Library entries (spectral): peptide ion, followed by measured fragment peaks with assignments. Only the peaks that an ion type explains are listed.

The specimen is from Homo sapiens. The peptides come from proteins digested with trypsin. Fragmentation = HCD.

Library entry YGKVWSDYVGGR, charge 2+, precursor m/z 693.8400
> [112.087,3] (imm(R-NH3))
> [136.076,38] (imm(Y))
> [158.093,5] (y1-NH3)
> [159.092,6] (imm(W))
> [175.120,13] (y1)
> [186.124,44] (internal GK)
> [193.098,3] (a2)
> [214.119,2] (internal VGG)
> [221.093,5] (b2)
> [228.172,2] (internal KV)
> [232.142,2] (y2)
> [272.139,4] (y3-NH3)
> [279.098,2] (internal DY)
> [285.191,4] (internal GKV)
> [286.157,4] (internal VW)
> [289.162,10] (y3)
> [349.188,22] (b3)
> [366.131,3] (internal SDY)
> [388.233,6] (y4)
> [389.149,3] (internal WSD)
> [420.260,7] (a4)
> [430.247,15] (b4-H2O)
> [448.256,51] (b4)
> [465.198,2] (internal SDYV)
> [551.295,39] (y5)
> [583.803,4] (y10++)
> [606.341,2] (a5)
> [634.340,4] (b5)
> [666.323,13] (y6)
> [753.354,44] (y7)
> [921.429,4] (y8-H2O)
> [922.413,2] (y8-NH3)
> [939.436,100] (y8)
> [1020.493,2] (y9-H2O)
> [1038.504,46] (y9)
Match probability: 90%

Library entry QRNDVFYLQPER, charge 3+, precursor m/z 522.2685
> [120.081,62] (imm(F))
> [136.076,79] (imm(Y))
> [175.119,47] (y1)
> [201.109,4] (y3++)
> [226.119,3] (internal QP)
> [227.103,3] (internal PE)
> [242.150,12] (internal LQ)
> [248.617,5] (b4-H2O++)
> [256.137,4] (y4-H2O++)
> [257.623,10] (b4++)
> [283.144,15] (internal FY-CO)
> [287.135,3] (y2-NH3)
> [304.161,4] (y2)
> [311.141,4] (internal FY)
> [384.189,12] (y3-NH3)
> [401.215,100] (y3)
> [497.213,7] (b4-NH3)
> [511.263,25] (y4-H2O)
> [512.249,18] (y4-NH3)
> [514.237,78] (b4)
> [529.274,60] (y4)
> [613.306,67] (b5)
> [642.359,68] (y5)
> [732.377,18] (a6)
> [743.343,6] (b6-NH3)
> [760.374,78] (b6)
> [805.421,45] (y6)
> [895.442,16] (a7)
> [923.435,48] (b7)
> [952.491,18] (y7)
Match probability: 99%

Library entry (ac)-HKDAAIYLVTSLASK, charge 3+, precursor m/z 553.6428
> [110.071,20] (imm(H))
> [129.102,14] (y1-H2O)
> [136.076,74] (imm(Y))
> [147.113,22] (y1)
> [185.164,10] (internal LV-CO)
> [201.124,7] (y4-NH3++)
> [213.159,6] (internal LV)
> [234.145,15] (y2)
> [249.159,19] (internal IY-CO)
> [277.154,11] (internal IY)
> [283.138,8] (b5++)
> [305.182,12] (y3)
> [339.681,14] (b6++)
> [418.265,8] (y4)
> [421.215,19] (b7++)
> [494.232,5] (b4)
> [505.297,21] (y5)
> [547.263,13] (b5-H2O)
> [565.272,31] (b5)
> [606.346,88] (y6)
> [660.340,14] (b6-H2O)
> [678.356,46] (b6)
> [687.400,8] (y7-H2O)
> [705.413,100] (y7)
> [818.497,56] (y8)
> [823.408,13] (b7-H2O)
> [841.420,41] (b7)
> [954.500,15] (b8)
> [981.559,27] (y9)
Match probability: 99%

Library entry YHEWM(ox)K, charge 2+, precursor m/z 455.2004
> [110.072,24] (imm(H))
> [129.103,44] (y1-H2O)
> [130.087,17] (y1-NH3)
> [136.076,33] (imm(Y))
> [147.113,23] (y1)
> [230.150,4] (y2-CH4SO)
> [273.136,17] (a2)
> [294.149,10] (y2)
> [301.130,100] (b2)
> [373.669,10] (y5++)
> [412.162,7] (b3-H2O)
> [430.174,34] (b3)
> [462.217,23] (y3-H2O)
> [480.230,8] (y3)
> [545.273,3] (y4-CH4SO)
> [591.260,20] (y4-H2O)
> [600.227,6] (internal HEWM(ox))
> [609.273,34] (y4)
> [746.330,9] (y5)
> [763.294,3] (b5)
Match probability: 90%
Alternatives: YHEW(ox)MK, probability 10%

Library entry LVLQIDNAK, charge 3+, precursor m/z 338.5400
> [129.105,23] (y1-H2O)
> [130.089,5] (y1-NH3)
> [147.116,19] (y1)
> [185.168,41] (a2)
> [213.164,60] (b2)
> [218.154,15] (y2)
> [280.661,7] (y5++)
> [326.249,21] (b3)
> [332.198,39] (y3)
> [341.224,4] (internal VLQ)
> [429.219,6] (y4-H2O)
> [430.202,7] (y4-NH3)
> [437.284,5] (b4-NH3)
> [447.227,100] (y4)
> [454.309,15] (b4)
> [560.313,24] (y5)
> [688.379,5] (y6)
Match probability: 98%